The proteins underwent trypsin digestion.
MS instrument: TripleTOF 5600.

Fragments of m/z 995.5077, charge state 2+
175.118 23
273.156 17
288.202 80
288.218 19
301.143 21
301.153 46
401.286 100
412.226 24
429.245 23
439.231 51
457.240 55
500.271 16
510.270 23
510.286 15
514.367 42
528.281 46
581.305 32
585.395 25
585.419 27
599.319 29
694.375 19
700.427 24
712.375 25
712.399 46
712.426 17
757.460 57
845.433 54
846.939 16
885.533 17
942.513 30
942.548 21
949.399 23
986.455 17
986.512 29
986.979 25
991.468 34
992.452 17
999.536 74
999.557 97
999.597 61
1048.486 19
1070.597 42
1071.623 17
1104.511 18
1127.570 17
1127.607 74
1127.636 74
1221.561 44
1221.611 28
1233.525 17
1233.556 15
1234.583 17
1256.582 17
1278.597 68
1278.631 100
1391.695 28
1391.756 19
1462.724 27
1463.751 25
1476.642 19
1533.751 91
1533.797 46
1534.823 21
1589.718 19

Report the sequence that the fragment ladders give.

The precursor has m/z 995.5077 and charge 2+, which gives a neutral mass of 1989.001 Da.

The y series is read from the C-terminus and starts from water plus a proton (19.018):
y1 175.118: +156.100 = R
y2 288.202: +113.084 = L/I
y3 401.286: +113.084 = L/I
y4 514.367: +113.081 = L/I
y5 585.419: +71.052 = A
y6 700.427: +115.008 = D
y7 757.460: +57.033 = G
y8 885.533: +128.073 = Q
y9 942.548: +57.015 = G
y10 999.557: +57.009 = G
y11 1070.597: +71.040 = A
y12 1127.607: +57.010 = G
y13 1278.597: +150.990 = C(+47.98)
y14 1391.695: +113.098 = L/I
y15 1462.724: +71.029 = A
y16 1533.751: +71.027 = A
Remaining mass between the last y ion and MH+: 456.26 = an unassigned stretch

b series from the N-terminal end, starting value H+ (1.007):
b? 301.153: +300.146 = an unassigned stretch
b? 457.240: +156.087 = tentatively R, or G + V, order unknown
b? 528.281: +71.041 = A
b? 599.319: +71.038 = A
b? 712.399: +113.080 = L/I
b? 991.468: +279.069 = an unassigned stretch
b? 1048.486: +57.018 = G
b? 1233.556: +185.070 = tentatively A + N, or G + Q, order unknown
b? 1476.642: +243.086 = tentatively D + Q, or E + N, or G + W, order unknown
b? 1589.718: +113.076 = L/I
MH+ less water exceeds the last b ion by 382.28, corresponding to an unassigned stretch

The steps fix [300.146][156.087]AALC[+47.9847]GAGGQGDALLLR, where a mass stands for residues that they leave open. Read L as L or I.

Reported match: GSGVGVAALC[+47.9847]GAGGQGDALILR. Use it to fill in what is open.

GSGV weighs 300.143, for the gap of 300.146.
GV weighs 156.090, for the gap of 156.087.
Peptide mass: 1988.995 Da (calculated).

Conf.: fairly high
Labelled peaks:
- 175.118: y1
- 288.202: y2
- 401.286: y3
- 514.367: y4
- 585.419: y5
- 700.427: y6
- 757.460: y7
- 885.533: y8
- 942.548: y9
- 999.557: y10
- 1070.597: y11
- 1127.607: y12
- 1278.597: y13
- 1391.695: y14
- 1462.724: y15
- 1533.751: y16
- 845.433: y18++
- 301.153: b4
- 457.240: b6
- 528.281: b7
- 599.319: b8
- 712.399: b9
- 991.468: b12
- 1048.486: b13
- 1233.556: b15
- 1476.642: b18
- 1589.718: b19
- 439.231: b6-H2O
- 510.270: b7-H2O
- 581.305: b8-H2O
- 694.375: b9-H2O
- 273.156: a4
- 429.245: a6
- 986.512: p-H2O++
- 986.979: p-NH3++
- 1463.751: y15 isotope